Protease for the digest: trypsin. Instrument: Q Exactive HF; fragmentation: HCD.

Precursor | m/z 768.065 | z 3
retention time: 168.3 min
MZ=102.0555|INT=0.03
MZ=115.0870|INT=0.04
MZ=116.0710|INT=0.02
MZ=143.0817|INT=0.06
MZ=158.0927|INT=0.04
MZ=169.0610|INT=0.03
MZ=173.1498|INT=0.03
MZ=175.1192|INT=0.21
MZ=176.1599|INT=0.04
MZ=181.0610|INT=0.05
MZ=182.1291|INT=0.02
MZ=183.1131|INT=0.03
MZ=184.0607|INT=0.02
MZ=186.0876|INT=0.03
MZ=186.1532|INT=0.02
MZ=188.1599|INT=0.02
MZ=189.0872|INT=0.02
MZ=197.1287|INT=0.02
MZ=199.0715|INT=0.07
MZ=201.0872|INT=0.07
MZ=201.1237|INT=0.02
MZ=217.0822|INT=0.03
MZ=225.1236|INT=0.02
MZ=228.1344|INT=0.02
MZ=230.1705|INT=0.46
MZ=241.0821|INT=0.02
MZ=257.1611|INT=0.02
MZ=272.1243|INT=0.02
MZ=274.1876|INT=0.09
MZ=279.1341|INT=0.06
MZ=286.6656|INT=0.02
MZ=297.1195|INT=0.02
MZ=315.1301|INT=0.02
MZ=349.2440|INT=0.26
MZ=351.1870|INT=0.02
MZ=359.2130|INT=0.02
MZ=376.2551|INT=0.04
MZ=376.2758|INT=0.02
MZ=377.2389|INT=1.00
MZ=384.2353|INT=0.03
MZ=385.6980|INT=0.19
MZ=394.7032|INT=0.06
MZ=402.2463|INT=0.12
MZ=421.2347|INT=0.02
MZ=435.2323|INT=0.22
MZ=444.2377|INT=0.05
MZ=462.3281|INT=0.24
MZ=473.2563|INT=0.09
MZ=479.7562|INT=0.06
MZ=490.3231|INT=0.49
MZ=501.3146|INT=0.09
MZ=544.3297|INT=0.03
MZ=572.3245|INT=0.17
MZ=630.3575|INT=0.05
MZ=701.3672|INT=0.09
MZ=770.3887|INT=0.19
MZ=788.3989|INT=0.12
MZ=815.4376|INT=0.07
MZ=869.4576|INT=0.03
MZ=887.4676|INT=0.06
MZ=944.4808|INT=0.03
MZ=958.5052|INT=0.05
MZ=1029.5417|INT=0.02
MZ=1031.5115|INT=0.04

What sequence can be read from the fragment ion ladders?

Given a precursor m/z of 768.065 and a charge of 3+, the neutral mass equals 2301.173 Da.

y ladder, read from the C-terminal end, beginning with water plus a proton (19.018):
y1 175.1192: +156.1014 = R
y2 274.1876: +99.0684 = V
y3 402.2463: +128.0587 = Q
y4 501.3146: +99.0683 = V
y5 630.3575: +129.0429 = E
y7 815.4376: +185.0801 = a gap that could be A + N, or G + Q
y8 944.4808: +129.0432 = E
y9 1031.5115: +87.0307 = S
Remainder from the last y ion to MH+: 1270.67 = an unassigned stretch

Stepping through the b ions from the N-terminus, beginning from a proton (1.007):
b1 359.2130: +358.2057 = E with the terminal +229.16
b(n) 473.2563: +114.0433 = tentatively N, or G + G
b(n) 572.3245: +99.0682 = V
b(n) 701.3672: +129.0427 = E
b(n) 788.3989: +87.0317 = S
b(n) 887.4676: +99.0687 = V
b(n) 958.5052: +71.0376 = A
b(n) 1029.5417: +71.0365 = A

Between the cleavages of b 1029.5417 and y 1031.5115, by the precursor mass: 242.13 = a gap that could be E + L/I

What the steps support is (+229.16)-E[114.0433]VESVAA[242.13]SE[185.0801]EVQVR; they leave the rest open.

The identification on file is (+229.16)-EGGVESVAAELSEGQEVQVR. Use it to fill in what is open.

Gap 114.0433 -> GG (114.043)
Gap 242.13 -> EL (242.127)
Gap 185.0801 -> GQ (185.080)
Whole peptide: calculated 2301.165 Da, measured 2301.173.

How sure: 99%
Ion assignments:
  102.0555 immonium E
  158.0927 y1-NH3+
  175.1192 y1+
  230.1705 intact tag
  257.1611 y2-NH3+
  272.1243 int(AAE)
  274.1876 y2+
  297.1195 int(EGQ-H2O)
  315.1301 int(EGQ)
  359.2130 b1+
  384.2353 y3-H2O+
  402.2463 y3+
  473.2563 b3+
  501.3146 y4+
  544.3297 a4+
  572.3245 b4+
  630.3575 y5+
  701.3672 b5+
  770.3887 b6-H2O+
  788.3989 b6+
  815.4376 y7+
  869.4576 b7-H2O+
  887.4676 b7+
  944.4808 y8+
  958.5052 b8+
  1029.5417 b9+
  1031.5115 y9+